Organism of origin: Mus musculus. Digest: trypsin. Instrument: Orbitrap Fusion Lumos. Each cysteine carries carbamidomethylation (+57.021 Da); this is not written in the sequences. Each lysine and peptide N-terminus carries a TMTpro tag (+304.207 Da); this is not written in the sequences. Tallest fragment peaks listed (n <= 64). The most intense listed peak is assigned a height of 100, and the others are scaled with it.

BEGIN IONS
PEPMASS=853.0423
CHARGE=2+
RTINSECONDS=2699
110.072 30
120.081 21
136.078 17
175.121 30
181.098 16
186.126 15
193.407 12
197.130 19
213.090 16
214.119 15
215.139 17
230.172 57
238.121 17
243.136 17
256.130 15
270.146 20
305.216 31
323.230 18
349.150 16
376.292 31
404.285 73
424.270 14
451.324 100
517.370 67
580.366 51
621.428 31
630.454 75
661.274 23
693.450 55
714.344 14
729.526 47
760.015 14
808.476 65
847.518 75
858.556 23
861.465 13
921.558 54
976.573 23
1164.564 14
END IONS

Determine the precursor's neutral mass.
1704.070 Da, the result of (m/z minus 1.00728) times 2.

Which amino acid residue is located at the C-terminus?
Lysine, K.

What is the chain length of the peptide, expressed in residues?
Length: 10 residues.

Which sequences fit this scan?
VLIVEPEGIK, 0.99

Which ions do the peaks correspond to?
451.324,y1
630.454,b3
847.518,y5
404.285,b1
517.370,b2
729.526,b4
305.216,whole tag
621.428,y3
376.292,a1
976.573,y6
858.556,b5
424.270,y5^2

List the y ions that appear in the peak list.
y1, y3, y5 and y6.

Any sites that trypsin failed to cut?
No.

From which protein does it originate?
Murinoglobulin-1 (Mug1, P28665), residues 904 to 913; it is shared, with other genes numbering 1.

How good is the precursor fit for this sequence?
From the calculated m/z, 853.0414, an error of +1.1 ppm follows.